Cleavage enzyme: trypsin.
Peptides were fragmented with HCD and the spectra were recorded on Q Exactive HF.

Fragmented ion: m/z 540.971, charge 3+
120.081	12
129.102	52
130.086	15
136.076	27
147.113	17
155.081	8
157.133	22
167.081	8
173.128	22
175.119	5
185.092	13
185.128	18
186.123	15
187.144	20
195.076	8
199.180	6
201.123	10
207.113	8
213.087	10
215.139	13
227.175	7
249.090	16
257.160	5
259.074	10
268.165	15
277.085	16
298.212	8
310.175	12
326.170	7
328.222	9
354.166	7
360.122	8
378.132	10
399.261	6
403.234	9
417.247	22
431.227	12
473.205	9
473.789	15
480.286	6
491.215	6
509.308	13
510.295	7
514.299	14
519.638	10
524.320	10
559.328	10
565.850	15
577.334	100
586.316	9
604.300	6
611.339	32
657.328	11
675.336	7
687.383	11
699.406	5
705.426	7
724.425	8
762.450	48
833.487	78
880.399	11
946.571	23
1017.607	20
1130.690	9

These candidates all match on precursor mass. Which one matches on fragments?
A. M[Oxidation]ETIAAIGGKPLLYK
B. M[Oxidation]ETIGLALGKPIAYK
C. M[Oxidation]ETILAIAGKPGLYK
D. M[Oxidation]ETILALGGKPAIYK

C (M[Oxidation]ETILAIAGKPGLYK).

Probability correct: 99%
Annotation: 147.113 = y1, 310.175 = y2, 480.286 = y4, 577.334 = y5, 705.426 = y6, 762.450 = y7, 833.487 = y8, 417.247 = y8++, 946.571 = y9, 473.789 = y9++, 1017.607 = y10, 509.308 = y10++, 1130.690 = y11, 565.850 = y11++, 277.085 = b2, 378.132 = b3, 491.215 = b4, 604.300 = b5, 675.336 = b6, 129.102 = y1-H2O, 130.086 = y1-NH3, 213.087 = b2-CH4SO, 259.074 = b2-H2O, 360.122 = b3-H2O, 473.205 = b4-H2O, 611.339 = b6-CH4SO, 657.328 = b6-H2O, 724.425 = b7-CH4SO, 249.090 = a2, 519.638 = parent-CH4SO+++, 155.081 = internal PG, 157.133 = internal LA-CO, 185.128 = internal LA, 186.123 = internal GK, 187.144 = internal TI-CO, 199.180 = internal IL-CO, 215.139 = internal TI, 227.175 = internal IL, 257.160 = internal AGK, 268.165 = internal PGL, 298.212 = internal ILA, 328.222 = internal TIL, 399.261 = internal TILA, 431.227 = internal PGLY, 136.076 = imm. Y